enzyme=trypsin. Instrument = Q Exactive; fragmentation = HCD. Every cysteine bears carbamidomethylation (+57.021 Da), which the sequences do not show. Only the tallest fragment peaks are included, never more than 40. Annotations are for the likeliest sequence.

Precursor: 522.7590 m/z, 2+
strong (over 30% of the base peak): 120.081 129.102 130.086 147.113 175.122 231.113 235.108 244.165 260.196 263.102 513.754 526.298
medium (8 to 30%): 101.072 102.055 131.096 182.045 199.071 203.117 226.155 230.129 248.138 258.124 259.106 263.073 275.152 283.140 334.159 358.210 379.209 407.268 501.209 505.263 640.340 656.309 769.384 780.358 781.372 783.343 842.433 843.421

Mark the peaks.
147.113 y1 +K
244.165 y2 +P
358.210 y3 +N
526.298 y5 +PA
640.340 y6 +N
769.384 y7 +E
129.102 y1-H2O
130.086 y1-NH3
226.155 y2-H2O
258.124 b2-H2O
259.106 b2-NH3
501.209 b4-H2O
783.343 b7-H2O
101.072 a1
248.138 a2
513.754 p-H2O²⁺
283.140 int(NPA)
102.055 Imm-E
120.081 Imm-F

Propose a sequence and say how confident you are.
{"QFENPANPK": "very strong"}

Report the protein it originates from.
Cysteine synthase (LOC112274661, A9SEU2), residues 221 to 229; number of other genes with the same peptide: 1.

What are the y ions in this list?
y1, y2, y3, y5, y6 and y7.

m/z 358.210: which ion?
The signal at m/z 358.210 is annotated y3: the last 3 residues (NPK), charge 1+.